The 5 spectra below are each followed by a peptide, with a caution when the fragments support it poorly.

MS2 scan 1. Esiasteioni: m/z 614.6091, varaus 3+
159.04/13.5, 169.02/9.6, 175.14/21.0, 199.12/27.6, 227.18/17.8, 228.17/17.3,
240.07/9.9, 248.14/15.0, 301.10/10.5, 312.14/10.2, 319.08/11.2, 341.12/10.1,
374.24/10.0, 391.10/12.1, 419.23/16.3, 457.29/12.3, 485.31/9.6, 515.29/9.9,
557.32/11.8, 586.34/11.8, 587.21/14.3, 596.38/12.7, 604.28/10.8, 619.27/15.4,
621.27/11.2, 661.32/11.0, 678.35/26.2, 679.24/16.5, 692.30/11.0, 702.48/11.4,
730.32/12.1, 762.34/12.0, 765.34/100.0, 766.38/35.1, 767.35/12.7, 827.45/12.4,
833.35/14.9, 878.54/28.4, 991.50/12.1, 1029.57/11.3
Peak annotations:
175.14: y1
557.32: b6
621.27: b13^2
169.02: b2-H2O
240.07: b3-H2O
159.04: a2
Likeliest peptide: DAADPSGC(cam)PPSDAATPVGR via the M+1 peak
Probability: 35%
Lower-ranked matches: PASLQNGGGGGGGGGGGGGGGGSGR, probability 10%; another sequence or form, probability 55%

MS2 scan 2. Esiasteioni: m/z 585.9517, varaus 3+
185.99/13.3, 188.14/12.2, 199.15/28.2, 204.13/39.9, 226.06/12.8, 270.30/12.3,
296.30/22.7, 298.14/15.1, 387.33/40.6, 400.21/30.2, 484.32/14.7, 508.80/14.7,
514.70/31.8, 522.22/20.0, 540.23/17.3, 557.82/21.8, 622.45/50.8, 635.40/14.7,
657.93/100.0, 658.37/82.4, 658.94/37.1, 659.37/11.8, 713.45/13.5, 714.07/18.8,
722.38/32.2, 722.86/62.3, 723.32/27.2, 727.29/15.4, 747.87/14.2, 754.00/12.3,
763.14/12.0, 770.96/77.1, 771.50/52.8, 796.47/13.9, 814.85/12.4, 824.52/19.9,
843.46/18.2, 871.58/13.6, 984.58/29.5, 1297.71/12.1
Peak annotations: no ion series assigned
Likeliest peptide: not identified

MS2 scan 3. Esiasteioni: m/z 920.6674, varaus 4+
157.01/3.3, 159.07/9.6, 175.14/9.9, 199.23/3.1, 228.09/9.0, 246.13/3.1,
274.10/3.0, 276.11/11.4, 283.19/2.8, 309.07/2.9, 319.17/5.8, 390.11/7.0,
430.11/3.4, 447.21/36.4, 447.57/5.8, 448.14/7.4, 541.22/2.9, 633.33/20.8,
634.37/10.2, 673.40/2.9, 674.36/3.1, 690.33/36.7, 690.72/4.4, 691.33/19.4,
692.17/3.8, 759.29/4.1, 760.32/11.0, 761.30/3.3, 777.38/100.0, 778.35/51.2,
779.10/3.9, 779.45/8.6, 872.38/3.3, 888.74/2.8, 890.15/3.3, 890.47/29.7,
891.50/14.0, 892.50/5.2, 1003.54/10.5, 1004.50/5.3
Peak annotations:
175.14: y1
319.17: y3
447.21: y5
690.33: y8
633.33: b16^2
157.01: y1-H2O
430.11: y5-NH3
673.40: y8-NH3
Likeliest peptide: GSVESGTAYGGGGAGGAAGSEGSPSSASYSATTAAASGVAGGSR
Probability: 60%
Lower-ranked matches: another sequence or form, probability 40%

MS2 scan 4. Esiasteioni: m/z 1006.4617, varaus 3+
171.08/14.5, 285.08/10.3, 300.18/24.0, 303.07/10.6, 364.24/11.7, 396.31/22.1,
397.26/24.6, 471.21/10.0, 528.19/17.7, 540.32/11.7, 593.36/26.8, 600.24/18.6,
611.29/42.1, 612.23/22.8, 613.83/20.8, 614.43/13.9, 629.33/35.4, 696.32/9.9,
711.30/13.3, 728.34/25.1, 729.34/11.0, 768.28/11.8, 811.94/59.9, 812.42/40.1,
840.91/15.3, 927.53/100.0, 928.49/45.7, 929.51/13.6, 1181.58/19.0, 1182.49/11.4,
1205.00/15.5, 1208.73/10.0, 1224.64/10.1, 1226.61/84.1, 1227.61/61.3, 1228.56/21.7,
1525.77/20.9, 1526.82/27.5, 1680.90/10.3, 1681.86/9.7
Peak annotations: no ion series assigned
Likeliest peptide: unassigned

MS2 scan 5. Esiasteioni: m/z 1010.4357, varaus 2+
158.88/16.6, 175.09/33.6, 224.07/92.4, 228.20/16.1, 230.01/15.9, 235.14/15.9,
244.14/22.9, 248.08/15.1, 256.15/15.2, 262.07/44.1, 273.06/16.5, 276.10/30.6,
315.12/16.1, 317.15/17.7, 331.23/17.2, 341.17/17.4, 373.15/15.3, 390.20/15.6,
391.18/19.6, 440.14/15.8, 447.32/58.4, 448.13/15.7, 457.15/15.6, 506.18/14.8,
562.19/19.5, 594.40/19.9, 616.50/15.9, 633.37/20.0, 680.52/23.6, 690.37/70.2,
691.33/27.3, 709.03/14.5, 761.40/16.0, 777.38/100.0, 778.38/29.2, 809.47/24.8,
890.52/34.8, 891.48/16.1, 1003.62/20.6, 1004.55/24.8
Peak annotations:
175.09: y1
317.15: b2
633.37: b6
457.15: y5-H2O
562.19: y6 or b5
690.37: y8 or b7
Likeliest peptide: RC(cam)SSAAGQYDSFAGSAGDGR
Probability: 40%
Lower-ranked matches: another sequence or form, probability 60%

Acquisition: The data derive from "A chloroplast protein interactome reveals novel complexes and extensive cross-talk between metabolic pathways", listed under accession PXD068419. The sample under study is from Chlamydomonas reinhardtii. Affinity purification-mass spectrometry of Venus-3xFLAG-tagged chloroplast proteins in Chlamydomonas reinhardtii was used to map chloroplast protein-protein interactions. Each tagged bait line was purified twice from independently grown cultures, and co-purifying proteins were identified by LC-MS/MS. Peptides were generated by digestion with trypsin. The measurements were made on Orbitrap Fusion Lumos. Fragment masses are of low resolution, good to about 0.5 m/z.